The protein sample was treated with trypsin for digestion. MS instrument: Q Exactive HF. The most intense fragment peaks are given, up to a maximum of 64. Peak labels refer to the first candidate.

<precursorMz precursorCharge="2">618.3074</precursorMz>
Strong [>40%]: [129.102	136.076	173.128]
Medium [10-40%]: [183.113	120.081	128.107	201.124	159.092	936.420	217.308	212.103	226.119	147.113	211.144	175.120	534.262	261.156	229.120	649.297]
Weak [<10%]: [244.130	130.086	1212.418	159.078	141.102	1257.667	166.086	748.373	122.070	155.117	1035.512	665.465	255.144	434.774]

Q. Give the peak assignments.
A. 129.102 y1-H2O, 130.086 y1-NH3, 147.113 y1, 159.092 W immonium, 173.128 a2, 183.113 b2-H2O, 201.124 b2, 244.130 y2-NH3, 261.156 y2, 534.262 y4, 649.297 y5, 748.373 y6, 936.420 y8, 1035.512 y9

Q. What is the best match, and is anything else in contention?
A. {"VTVGMVDSWNK": 0.99}

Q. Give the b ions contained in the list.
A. b2.

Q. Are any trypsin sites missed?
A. No missed sites.